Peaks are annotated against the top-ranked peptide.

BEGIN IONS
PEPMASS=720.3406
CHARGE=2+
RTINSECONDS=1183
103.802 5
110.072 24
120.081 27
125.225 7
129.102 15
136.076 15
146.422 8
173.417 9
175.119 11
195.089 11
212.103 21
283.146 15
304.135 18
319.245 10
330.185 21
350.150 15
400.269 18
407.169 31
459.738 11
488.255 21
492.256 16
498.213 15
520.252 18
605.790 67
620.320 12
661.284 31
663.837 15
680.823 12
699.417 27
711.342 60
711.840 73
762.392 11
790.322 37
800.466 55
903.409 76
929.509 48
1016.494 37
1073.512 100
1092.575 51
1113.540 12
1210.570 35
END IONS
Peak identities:
y1 175.12
y3 498.21
y4 661.28
y5 790.32
y6 903.41
y7 1016.49
y8 1073.51
y9 1210.57
y9^2 605.79
b2-H2O 212.10
b3-NH3 350.15
b4-NH3 407.17
b5-NH3 520.25
b7-NH3 762.39
prec-H2O^2 711.34
prec-NH3^2 711.84
HG internal 195.09
Imm-H 110.07
Imm-Y 136.08
Match: QTHGILEYYC[Carbamidomethyl]R (0.99)
Modified residues: carbamidomethylation on C10 | Chemical formula: C63H94N18O19S | Monoisotopic mass: 1438.6663 Da | Error: +0.2 ppm | Cleavages seen: 8 of 10 | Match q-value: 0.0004 | Protein match: Probable ATP-dependent RNA helicase DDX41 (DDX41, Q9UJV9) | Location: 272-282 | Order not fixed by the main ion series: Q1-T2, Y9-C10
Looks chimeric with: LSFYETGEIPRK, charge 2, m/z 720.38; its peaks: y3 400.27, y6 699.42, y7 800.47, y8 929.51, y9 1092.58

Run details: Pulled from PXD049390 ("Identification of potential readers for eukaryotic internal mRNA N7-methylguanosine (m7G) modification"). The sample was taken from Homo sapiens. Sample details: strain: HepG2; material: cell lysate; extract: biotinylated RNA probe streptavidin pull-down; fraction: gel band 05. Proteins were digested with trypsin. Instrument = Orbitrap Fusion Lumos.